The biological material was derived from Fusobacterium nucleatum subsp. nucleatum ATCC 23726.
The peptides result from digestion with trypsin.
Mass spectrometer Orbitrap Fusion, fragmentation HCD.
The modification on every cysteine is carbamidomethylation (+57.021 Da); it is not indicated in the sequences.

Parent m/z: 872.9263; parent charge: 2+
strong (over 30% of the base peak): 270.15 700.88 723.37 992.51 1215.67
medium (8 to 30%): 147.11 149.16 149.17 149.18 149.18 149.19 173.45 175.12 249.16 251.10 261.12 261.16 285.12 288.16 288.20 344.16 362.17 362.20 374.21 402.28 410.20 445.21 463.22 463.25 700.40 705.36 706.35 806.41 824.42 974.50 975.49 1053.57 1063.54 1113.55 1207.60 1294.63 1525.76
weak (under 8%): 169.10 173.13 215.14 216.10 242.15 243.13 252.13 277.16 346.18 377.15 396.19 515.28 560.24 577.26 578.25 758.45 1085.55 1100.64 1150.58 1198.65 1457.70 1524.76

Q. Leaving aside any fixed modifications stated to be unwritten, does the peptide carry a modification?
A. None to report.

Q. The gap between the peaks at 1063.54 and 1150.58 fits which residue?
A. Observed difference: 87.04. Matching residue: serine (S). Residue mass: 87.03.

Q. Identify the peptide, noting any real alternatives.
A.
  SSIYSGSAPATPYTTNK | 0.99

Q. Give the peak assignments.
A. y6 723.37, y9 992.51, b3-H2O 270.15, y4 463.25, b3 288.16, y13 1294.63, y7 824.42, y12 1207.60, y10 1063.54, y6-NH3 706.35, int(YS) 251.10, y1 147.11, y3 362.20, int(IY-CO) 249.16, y2 261.16, y9-H2O 974.50, int(TPY) 362.17, int(PY) 261.12, y6-H2O 705.36, y7-H2O 806.41, int(TPYT) 463.22, int(TPY-H2O) 344.16, b6-H2O 577.26, y11 1150.58, int(TN) 216.10, int(AP) 169.10, y14 1457.70, int(IY) 277.16